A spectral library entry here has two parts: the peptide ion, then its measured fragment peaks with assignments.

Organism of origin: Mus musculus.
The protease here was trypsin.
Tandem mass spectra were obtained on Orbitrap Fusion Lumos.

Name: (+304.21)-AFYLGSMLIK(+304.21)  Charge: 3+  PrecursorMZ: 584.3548
104.04|16
104.05|312 <Imm-M>
117.07|11 <internal GS-CO>
120.08|18 <Imm-F>
136.08|203 <Imm-Y>
143.08|24
145.06|17 <internal GS>
171.11|17 <internal LG>
182.09|11
191.09|22 <internal SM-CO>
199.18|43
217.14|42 <internal ML-CO>
219.08|26 <internal SM>
230.17|85
240.13|55 <internal LGS-H2O>
245.13|14 <internal ML>
258.09|25
258.15|18 <internal LGS>
305.22|54 <cleaved tag>
343.70|35
348.26|28 <a1>
352.69|14
376.25|147 <b1>
388.29|22
400.24|90
428.75|44
434.29|16 <y1-NH3>
450.32|35
451.32|640 <y1>
490.78|58
495.33|40 <a2>
522.32|17
523.32|422 <b2>
563.40|29
564.41|532 <y2>
658.39|125 <a3>
677.49|141 <y3>
685.39|45
686.39|999 <b3>
771.48|20 <a4>
799.47|182 <b4>
808.54|21 <y4>
856.49|176 <b5>
915.52|77
925.51|343 <b6-H2O>
943.52|258 <b6>
952.58|12 <y6>
1028.56|13
1046.57|23 <a7>
1056.56|38 <b7-H2O>
1074.57|42 <b7>
Certainty: confident, 99%

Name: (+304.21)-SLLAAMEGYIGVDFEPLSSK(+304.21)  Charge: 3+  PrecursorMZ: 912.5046
102.06|40 <Imm-E>
104.05|210 <Imm-M>
119.05|16
120.08|150 <Imm-F>
136.08|534 <Imm-Y>
157.10|35 <internal GV>
169.06|15 <internal EG-H2O>
171.11|19 <internal IG>
175.09|20 <internal AM-CO>
183.15|163 <internal PL-CO>
187.07|23 <internal EG>
193.10|34 <internal GY-CO>
201.12|16 <internal LS>
203.09|26 <internal AM>
211.14|78 <internal PL>
221.09|17 <internal GY>
230.17|106
233.10|15 <internal ME-CO>
235.11|74 <internal DF-CO>
249.16|29 <internal YI-CO>
261.09|94 <internal ME>
263.10|33 <internal DF>
272.13|73 <internal GVD>
277.12|48 <internal FE>
277.16|19 <internal YI>
298.18|23 <internal PLS>
304.13|16
305.22|54 <cleaved tag>
318.11|108 <internal MEG>
332.13|29 <internal AME>
334.18|24 <internal GYI>
345.23|199
350.14|14 <internal EGY>
380.25|17
380.75|302
383.16|12
385.21|48 <internal IGVD>
388.29|31
389.15|17 <internal AMEG>
391.20|38 <internal GYIG>
392.15|25 <internal DFE>
392.25|73 <b1>
409.27|13
418.27|52 <y5++>
446.20|21
446.27|126
449.17|14
451.32|209 <y1>
477.34|25 <a2>
505.33|151 <b2>
510.79|117
531.31|20
538.36|251 <y2>
539.30|109
590.42|28 <a3>
597.84|22
598.33|14
603.38|14
606.36|37
607.37|19 <y3-H2O>
618.42|375 <b3>
618.54|24
624.39|18
625.39|437 <y3>
661.46|13 <a4>
680.41|13
688.46|24
689.45|533 <b4>
720.45|13 <y4-H2O>
732.50|25 <a5>
738.47|98 <y4>
759.49|38
760.49|999 <b5>
772.53|14
817.51|34 <y5-H2O>
834.53|23
835.52|673 <y5>
863.54|25 <a6>
891.53|240 <b6>
891.73|19
893.52|16
922.47|16
946.56|37 <y6-H2O>
964.56|63 <y6>
965.58|26
992.58|21 <a7>
1020.58|143 <b7>
1059.58|18 <b8-H2O>
1076.60|18
1077.60|406 <b8>
1111.64|29 <y7>
1208.66|13 <y8-H2O>
1212.67|91 <a9>
1222.67|14
1226.67|50 <y8>
1240.66|120 <b9>
1353.72|32
1354.76|23
1382.76|20 <y10>
1411.79|15
Certainty: confident, 99%

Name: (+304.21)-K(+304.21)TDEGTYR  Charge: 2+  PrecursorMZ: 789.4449
112.09|23 <Imm-R-NH3>
116.07|12
117.86|12
136.08|33 <Imm-Y>
141.23|12
173.15|14
175.12|189 <y1>
180.40|14
183.02|13
206.09|14
230.17|155
305.22|43 <cleaved tag>
321.16|32 <y2-NH3>
338.18|38 <y2>
387.10|13
388.29|17
439.23|13 <y3>
468.02|15
477.30|22
478.25|16 <y4-H2O>
496.25|352 <y4>
541.82|19 <b4++>
581.27|30
581.39|35
583.40|41
606.86|18
607.29|67 <y5-H2O>
608.28|22
625.30|794 <y5>
684.43|13
702.39|21 <b7++>
723.30|35 <y6-NH3>
737.52|47 <b1>
740.32|58 <y6>
759.43|24
767.43|14
780.44|39 <precursor-H2O++>
780.94|80 <precursor-NH3++>
797.48|30
798.48|54
799.47|37
838.58|16 <b2>
841.37|66 <y7>
858.94|17
927.52|18
928.51|23
953.60|113 <b3>
1068.57|16
1082.64|27 <b4>
1084.58|22
1085.60|22
1175.59|24
1221.66|29
1230.64|16
1247.64|28
1248.65|65
1265.67|46
1267.65|45
1273.68|35
1330.70|35
1343.71|16
1348.72|105
1356.70|17
1360.72|33
1361.71|64
1362.74|53
1372.71|29
1377.73|67
1378.74|76
1381.73|19
1386.74|22 <b7-NH3>
1387.73|37
1398.73|17
1399.72|65
1403.74|81
1404.75|213
1405.74|282
1416.75|300
1417.73|70
1420.85|19
1421.31|25
1421.77|601
1422.77|999
1424.73|79
1444.73|18
1449.76|42
1451.77|44
1452.75|26
Certainty: confident, 99%

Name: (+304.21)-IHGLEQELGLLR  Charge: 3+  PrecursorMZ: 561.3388
101.07|69 <Imm-Q>
102.06|62 <Imm-E>
110.07|999 <Imm-H>
110.08|87
112.09|63 <Imm-R-NH3>
120.08|680
136.08|88
143.12|122 <internal GL-CO>
149.49|51
157.13|78
159.09|75
171.12|52 <internal GL>
175.12|310 <y1>
183.09|55
183.11|92
185.13|104
186.09|61
197.13|87
219.12|66
221.43|68
230.08|170
230.17|71
231.11|80
233.17|527
235.11|198
240.10|93 <internal EQ-H2O>
254.15|79
258.11|74 <internal EQ>
261.16|274
263.10|118
264.19|170
269.53|59
271.18|134 <y2-NH3>
271.84|60
278.18|669 <b2++>
292.70|84
298.14|70
300.16|63 <internal GLE>
301.12|533
305.22|188 <cleaved tag>
306.69|760 <b3++>
320.13|80
349.15|95
349.24|213
363.24|191 <b4++>
369.18|228
377.15|82
390.31|225 <a1>
396.19|70
403.16|153
414.20|105
418.30|844 <b1>
420.19|138
427.76|114 <b5++>
444.23|66
445.22|76
448.19|156
458.31|225 <y4>
462.24|79
491.79|83 <b6++>
496.29|61
527.37|82 <a2>
555.36|206 <b2>
571.40|223 <y5>
612.38|229 <b3>
632.86|88 <y11++>
700.44|230 <y6>
725.47|72 <b4>
811.47|199 <y7-NH3>
828.49|200 <y7>
829.51|87
854.51|81 <b5>
957.55|288 <y8>
1127.65|192 <y10>
Certainty: confident, 99%

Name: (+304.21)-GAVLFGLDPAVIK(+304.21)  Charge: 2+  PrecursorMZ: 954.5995
101.07|105
104.24|79
107.16|90
110.07|136
119.74|82
120.08|320 <Imm-F>
136.08|109
145.06|103
149.92|100
157.06|85
159.09|341
164.41|72
169.10|103 <internal PA>
175.12|103
203.82|83
230.17|521
305.22|300 <cleaved tag>
323.22|97
362.24|165 <b1>
433.28|565 <b2>
451.32|999 <y1>
504.35|224 <a3>
531.35|95
532.34|658 <b3>
564.41|661 <y2>
571.91|100
581.37|123
645.43|629 <b4>
646.42|102
663.48|223 <y3>
697.06|86
747.46|101
754.91|138
792.50|225 <b5>
793.85|97
801.40|155
811.44|110
831.57|706 <y5>
849.52|238 <b6>
935.00|95
946.58|134
962.60|174 <b7>
1042.57|127
1077.63|574 <b8>
1125.62|133
1752.96|103
Certainty: confident, 99%